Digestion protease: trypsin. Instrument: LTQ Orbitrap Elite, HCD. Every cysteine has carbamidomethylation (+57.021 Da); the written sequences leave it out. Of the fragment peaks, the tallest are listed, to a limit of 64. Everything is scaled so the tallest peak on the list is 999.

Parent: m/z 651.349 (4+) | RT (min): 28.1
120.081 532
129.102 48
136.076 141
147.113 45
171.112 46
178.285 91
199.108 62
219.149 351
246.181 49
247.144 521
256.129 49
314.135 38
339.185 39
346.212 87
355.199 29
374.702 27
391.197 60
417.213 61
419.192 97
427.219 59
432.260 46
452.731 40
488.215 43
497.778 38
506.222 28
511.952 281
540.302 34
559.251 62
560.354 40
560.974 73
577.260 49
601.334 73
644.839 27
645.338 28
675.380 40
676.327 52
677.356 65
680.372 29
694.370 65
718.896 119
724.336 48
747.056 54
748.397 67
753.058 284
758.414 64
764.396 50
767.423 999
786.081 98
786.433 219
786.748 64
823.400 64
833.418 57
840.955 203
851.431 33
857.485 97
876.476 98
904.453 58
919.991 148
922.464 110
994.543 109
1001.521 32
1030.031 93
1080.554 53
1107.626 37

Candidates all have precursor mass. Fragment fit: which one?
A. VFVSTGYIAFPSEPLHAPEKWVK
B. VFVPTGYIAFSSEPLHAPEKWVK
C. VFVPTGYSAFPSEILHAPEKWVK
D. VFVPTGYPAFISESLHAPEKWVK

Option C. Matched b and y ion counts: 12 for A, 18 for B, 27 for C and 18 for D.

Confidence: high
Fragment matches: y_1 (147.113), y_2 (246.181), y_3 (432.260), y_4 (560.354), y_7 (857.485), y_8 (994.543), y_8++ (497.778), y_9 (1107.626), y_11++ (675.380), y_12++ (718.896), y_13++ (767.423), y_13+++ (511.952), y_14++ (840.955), y_14+++ (560.974), y_15++ (876.476), y_16++ (919.991), y_17++ (1001.521), y_18++ (1030.031), y_19++ (1080.554), y_20+++ (753.058), y_21+++ (786.081), b_2 (247.144), b_3 (346.212), b_6 (601.334), b_7 (764.396), b_8 (851.431), b_9 (922.464), y_1-H2O (129.102), y_13-H2O++ (758.414), b_8-H2O (833.418), b_9-H2O (904.453), a_2 (219.149), PT-CO internal (171.112), PT internal (199.108), PTG internal (256.129), PSE internal (314.135), PEK internal (355.199), PTGY internal (419.192), PSEI internal (427.219), PTGYS internal (506.222), PSEIL internal (540.302), PTGYSA internal (577.260), PSEILH internal (677.356), Imm-F (120.081), Imm-Y (136.076)